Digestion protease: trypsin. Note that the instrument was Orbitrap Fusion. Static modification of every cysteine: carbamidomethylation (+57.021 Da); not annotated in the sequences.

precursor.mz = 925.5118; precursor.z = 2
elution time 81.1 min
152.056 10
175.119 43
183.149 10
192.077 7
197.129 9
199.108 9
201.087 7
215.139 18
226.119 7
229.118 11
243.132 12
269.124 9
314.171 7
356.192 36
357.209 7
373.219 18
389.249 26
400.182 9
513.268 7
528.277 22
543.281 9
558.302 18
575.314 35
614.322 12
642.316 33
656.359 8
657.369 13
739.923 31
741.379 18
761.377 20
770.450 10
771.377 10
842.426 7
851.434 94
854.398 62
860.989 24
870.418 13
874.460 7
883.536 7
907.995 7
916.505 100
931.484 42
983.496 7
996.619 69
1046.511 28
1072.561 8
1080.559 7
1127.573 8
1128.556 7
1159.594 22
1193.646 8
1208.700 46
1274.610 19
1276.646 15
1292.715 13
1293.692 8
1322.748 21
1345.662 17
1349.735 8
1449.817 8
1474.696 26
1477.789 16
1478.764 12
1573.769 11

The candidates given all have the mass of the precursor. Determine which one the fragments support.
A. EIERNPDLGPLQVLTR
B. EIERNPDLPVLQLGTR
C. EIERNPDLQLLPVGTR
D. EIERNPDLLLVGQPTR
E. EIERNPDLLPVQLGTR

The answer is D. Matched b and y fragment ions: 12 for A, 11 for B, 11 for C, 20 for D and 13 for E.

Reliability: secure
Assignments:
p-H2O^2+: 916.51
y9: 996.62
b7: 854.40
y11: 1208.70
y1: 175.12
y3-NH3: 356.19
b5: 642.32
y13^2+: 739.92
y15^2+: 860.99
b4: 528.28
y12: 1322.75
a2: 215.14
y5: 558.30
y3: 373.22
b13: 1477.79
y6: 657.37
b11: 1292.72
a5: 614.32
b2: 243.13
internal-DL: 229.12
y7: 770.45
internal-PT: 199.11
b12: 1349.74
b10: 1193.65
internal-QP: 226.12
y8: 883.54
b9: 1080.56